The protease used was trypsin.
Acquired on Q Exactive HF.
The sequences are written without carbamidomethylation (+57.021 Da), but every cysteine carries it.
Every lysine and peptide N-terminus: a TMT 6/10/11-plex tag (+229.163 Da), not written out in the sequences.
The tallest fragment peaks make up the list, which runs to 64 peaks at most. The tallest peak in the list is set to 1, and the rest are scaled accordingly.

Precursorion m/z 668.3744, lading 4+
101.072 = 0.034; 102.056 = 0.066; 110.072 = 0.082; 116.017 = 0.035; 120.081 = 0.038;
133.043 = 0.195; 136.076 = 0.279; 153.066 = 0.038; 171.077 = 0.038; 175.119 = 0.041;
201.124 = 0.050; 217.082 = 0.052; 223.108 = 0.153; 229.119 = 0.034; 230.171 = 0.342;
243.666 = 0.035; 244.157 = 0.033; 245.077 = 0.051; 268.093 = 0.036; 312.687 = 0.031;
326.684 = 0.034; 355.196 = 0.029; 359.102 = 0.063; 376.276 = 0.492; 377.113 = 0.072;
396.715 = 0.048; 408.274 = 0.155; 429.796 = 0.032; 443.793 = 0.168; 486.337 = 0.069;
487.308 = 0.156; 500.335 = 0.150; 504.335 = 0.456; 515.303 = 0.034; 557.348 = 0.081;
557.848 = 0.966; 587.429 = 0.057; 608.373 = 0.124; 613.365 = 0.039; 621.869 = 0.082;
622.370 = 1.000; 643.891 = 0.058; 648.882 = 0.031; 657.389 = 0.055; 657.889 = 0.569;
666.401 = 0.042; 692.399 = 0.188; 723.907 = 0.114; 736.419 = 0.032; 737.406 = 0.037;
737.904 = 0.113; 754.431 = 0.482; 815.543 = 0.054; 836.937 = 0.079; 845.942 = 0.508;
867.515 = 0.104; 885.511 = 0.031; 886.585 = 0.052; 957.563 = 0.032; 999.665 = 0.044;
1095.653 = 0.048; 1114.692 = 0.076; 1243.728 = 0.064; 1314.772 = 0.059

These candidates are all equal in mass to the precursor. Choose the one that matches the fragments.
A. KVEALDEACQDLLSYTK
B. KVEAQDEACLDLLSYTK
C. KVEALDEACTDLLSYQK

(C)

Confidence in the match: 99%
What each peak is:
376.276  y_1
504.335  y_2
754.431  y_4
867.515  y_5
587.429  b_1
815.543  b_3
408.274  b_3^2+
886.585  b_4
443.793  b_4^2+
999.665  b_5
500.335  b_5^2+
1114.692  b_6
557.848  b_6^2+
1243.728  b_7
622.370  b_7^2+
1314.772  b_8
657.889  b_8^2+
737.904  b_9^2+
845.942  b_11^2+
487.308  y_2-17
244.157  y_2-17^2+
736.419  y_4-18
737.406  y_4-17
613.365  b_7-18^2+
648.882  b_8-18^2+
836.937  b_11-18^2+
201.124  internal LS
217.082  internal TD
229.119  internal VE
245.077  internal DE
359.102  internal CTD-18
377.113  internal CTD
101.072  immonium Q
102.056  immonium E
133.043  immonium C(cam)
136.076  immonium Y
230.171  tag ion